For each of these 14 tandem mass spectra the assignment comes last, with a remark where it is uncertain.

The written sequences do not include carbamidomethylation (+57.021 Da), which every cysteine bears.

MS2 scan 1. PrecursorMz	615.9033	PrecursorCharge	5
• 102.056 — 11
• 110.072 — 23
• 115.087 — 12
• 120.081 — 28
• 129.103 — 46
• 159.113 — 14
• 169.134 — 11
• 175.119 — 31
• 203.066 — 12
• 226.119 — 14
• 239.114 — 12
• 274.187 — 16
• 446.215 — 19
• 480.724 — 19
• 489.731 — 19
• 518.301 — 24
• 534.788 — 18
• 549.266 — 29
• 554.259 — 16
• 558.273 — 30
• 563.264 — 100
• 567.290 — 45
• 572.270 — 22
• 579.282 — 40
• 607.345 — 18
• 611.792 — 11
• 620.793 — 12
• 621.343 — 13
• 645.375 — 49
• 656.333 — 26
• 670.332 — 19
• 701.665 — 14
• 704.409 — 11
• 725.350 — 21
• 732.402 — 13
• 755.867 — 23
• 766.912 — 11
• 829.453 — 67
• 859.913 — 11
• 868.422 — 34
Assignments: nothing assigned
Top hit: no reliable match

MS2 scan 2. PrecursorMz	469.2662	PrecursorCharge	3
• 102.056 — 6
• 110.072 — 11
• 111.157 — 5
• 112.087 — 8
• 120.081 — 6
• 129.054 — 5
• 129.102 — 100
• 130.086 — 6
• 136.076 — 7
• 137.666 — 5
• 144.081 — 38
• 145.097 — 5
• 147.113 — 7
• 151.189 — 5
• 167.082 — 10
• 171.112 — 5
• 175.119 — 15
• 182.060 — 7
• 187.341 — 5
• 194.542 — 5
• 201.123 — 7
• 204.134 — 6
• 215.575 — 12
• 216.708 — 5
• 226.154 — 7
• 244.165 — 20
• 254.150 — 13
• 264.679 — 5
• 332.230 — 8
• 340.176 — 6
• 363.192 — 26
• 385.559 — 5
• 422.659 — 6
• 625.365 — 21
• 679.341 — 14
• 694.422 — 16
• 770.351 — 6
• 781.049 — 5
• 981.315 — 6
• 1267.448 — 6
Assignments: nothing assigned
Top hit: no peptide assigned

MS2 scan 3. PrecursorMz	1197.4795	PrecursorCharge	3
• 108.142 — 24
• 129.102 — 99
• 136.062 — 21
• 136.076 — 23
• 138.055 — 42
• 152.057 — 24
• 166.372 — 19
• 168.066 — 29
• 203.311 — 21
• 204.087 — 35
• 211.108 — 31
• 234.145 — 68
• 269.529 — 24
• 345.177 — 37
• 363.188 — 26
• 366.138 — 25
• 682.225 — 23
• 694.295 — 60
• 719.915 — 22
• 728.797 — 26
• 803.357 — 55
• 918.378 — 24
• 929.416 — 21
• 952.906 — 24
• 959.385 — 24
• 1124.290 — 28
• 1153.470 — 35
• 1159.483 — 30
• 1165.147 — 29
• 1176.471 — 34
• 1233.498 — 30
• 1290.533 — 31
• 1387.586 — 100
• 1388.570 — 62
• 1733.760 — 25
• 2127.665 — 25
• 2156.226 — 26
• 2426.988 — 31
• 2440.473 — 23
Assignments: nothing assigned
Top hit: no confident match

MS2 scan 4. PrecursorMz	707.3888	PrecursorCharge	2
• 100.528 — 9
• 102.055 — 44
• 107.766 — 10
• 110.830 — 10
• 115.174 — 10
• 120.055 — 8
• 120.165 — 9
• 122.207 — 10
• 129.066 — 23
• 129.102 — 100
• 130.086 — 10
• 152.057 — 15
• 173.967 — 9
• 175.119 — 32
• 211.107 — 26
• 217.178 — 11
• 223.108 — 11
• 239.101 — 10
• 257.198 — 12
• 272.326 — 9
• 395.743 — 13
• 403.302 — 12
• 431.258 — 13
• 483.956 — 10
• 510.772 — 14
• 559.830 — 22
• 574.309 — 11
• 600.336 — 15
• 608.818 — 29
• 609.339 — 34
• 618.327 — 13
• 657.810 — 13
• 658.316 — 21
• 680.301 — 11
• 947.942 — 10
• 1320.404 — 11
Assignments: nothing assigned
Top hit: unknown

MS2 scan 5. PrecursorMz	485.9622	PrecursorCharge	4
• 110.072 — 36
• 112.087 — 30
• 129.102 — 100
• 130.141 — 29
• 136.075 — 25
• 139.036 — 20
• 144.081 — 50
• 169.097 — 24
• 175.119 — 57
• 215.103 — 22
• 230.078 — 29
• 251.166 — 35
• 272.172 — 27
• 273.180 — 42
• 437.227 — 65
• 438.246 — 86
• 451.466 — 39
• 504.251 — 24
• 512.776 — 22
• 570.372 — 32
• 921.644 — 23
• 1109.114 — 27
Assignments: nothing assigned
Top hit: unidentified

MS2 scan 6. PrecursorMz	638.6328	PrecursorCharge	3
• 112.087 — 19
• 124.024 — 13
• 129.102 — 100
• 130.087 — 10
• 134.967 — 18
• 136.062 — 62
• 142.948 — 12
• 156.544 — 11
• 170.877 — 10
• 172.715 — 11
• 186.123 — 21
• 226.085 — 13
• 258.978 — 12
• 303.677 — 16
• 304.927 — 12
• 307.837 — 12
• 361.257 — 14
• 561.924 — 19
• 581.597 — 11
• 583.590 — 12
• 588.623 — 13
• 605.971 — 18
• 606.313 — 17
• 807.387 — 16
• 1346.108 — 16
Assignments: nothing assigned
Top hit: no reliable match

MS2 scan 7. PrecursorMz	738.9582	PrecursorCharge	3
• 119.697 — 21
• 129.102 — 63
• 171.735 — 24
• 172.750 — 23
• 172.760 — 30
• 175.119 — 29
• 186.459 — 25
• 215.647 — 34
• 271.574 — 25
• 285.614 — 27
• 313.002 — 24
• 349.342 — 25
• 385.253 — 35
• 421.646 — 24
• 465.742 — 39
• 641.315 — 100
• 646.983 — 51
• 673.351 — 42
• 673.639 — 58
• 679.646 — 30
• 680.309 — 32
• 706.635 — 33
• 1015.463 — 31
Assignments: nothing assigned
Top hit: none found

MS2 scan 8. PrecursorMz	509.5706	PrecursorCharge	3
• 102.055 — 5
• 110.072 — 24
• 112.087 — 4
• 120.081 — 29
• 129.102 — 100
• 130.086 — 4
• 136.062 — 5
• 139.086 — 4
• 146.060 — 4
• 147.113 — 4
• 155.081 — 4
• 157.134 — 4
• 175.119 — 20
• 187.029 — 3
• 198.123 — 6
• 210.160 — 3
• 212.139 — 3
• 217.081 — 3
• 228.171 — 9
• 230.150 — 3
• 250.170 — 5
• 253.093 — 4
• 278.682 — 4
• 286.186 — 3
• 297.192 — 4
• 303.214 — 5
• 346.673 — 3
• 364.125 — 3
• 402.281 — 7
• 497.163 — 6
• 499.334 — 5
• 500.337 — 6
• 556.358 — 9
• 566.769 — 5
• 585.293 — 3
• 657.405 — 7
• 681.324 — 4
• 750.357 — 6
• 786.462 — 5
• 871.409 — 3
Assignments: nothing assigned
Top hit: not identified

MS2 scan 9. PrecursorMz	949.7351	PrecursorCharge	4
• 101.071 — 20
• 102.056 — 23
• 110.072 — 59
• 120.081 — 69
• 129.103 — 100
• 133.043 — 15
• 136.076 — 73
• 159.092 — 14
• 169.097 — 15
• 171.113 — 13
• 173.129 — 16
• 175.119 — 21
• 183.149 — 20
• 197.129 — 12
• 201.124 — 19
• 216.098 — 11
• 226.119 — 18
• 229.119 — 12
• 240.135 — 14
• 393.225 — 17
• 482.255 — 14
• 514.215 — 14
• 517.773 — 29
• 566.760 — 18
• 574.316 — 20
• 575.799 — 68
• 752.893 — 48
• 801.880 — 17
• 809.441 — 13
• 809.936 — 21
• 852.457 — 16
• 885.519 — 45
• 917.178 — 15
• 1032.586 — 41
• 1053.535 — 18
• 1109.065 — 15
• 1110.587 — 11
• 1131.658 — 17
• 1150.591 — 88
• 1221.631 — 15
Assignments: nothing assigned
Top hit: not identified

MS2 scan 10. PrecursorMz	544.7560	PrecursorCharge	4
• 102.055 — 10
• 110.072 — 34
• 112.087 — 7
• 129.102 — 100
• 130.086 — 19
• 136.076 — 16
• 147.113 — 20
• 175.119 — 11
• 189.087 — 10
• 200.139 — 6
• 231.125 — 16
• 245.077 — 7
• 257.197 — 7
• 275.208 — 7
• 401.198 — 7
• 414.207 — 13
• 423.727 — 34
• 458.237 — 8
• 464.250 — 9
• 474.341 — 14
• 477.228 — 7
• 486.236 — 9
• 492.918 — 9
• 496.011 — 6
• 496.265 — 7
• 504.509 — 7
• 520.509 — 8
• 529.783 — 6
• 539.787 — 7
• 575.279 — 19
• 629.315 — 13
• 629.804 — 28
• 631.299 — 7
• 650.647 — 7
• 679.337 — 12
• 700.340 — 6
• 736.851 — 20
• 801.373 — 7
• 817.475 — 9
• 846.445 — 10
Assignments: nothing assigned
Top hit: unknown

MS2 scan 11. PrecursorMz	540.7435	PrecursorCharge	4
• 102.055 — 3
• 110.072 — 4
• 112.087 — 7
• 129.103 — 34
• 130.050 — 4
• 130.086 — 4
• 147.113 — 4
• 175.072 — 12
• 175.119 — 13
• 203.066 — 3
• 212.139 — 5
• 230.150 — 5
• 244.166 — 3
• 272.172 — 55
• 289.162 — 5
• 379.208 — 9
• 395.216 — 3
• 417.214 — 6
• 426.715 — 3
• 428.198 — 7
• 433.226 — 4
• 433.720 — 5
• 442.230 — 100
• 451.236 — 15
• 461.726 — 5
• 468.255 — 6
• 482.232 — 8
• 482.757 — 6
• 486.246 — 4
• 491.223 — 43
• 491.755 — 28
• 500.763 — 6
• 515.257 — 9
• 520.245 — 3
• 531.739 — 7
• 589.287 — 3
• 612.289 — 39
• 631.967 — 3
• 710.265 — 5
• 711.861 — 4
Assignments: nothing assigned
Top hit: no peptide assigned

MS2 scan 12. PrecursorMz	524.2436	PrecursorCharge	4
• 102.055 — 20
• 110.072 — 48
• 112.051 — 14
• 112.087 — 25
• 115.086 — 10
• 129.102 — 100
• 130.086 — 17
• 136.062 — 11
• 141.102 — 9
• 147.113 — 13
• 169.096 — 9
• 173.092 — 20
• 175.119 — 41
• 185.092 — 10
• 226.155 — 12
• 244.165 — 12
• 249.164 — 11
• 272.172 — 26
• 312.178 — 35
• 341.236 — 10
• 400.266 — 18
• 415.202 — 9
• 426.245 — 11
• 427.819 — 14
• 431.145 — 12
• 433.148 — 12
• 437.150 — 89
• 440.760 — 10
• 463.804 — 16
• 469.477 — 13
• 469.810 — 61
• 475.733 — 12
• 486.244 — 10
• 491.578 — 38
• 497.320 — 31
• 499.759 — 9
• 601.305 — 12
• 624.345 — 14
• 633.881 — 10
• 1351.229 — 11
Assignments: nothing assigned
Top hit: no reliable match

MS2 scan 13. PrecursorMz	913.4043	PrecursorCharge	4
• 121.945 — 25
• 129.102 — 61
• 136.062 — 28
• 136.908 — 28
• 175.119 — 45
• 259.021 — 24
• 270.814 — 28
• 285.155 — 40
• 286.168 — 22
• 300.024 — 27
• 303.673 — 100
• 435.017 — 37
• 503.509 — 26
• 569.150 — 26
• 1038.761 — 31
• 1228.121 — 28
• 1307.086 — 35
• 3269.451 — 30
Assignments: nothing assigned
Top hit: unassigned

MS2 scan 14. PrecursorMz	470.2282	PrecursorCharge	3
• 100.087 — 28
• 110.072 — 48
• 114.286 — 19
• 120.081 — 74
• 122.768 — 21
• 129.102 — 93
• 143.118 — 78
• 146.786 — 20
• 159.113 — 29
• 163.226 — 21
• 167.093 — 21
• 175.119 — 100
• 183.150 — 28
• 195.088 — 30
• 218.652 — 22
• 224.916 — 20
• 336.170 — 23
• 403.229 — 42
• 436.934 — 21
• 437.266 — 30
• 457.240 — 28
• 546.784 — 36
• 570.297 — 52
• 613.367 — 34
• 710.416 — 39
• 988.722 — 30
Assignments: nothing assigned
Top hit: not identified

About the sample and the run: Biological source: Homo sapiens. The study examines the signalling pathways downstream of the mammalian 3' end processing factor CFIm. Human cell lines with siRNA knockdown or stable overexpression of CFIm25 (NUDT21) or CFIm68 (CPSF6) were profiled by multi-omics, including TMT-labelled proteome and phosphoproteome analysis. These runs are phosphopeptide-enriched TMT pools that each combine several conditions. The mass spectrometer used for acquisition was Q Exactive HF.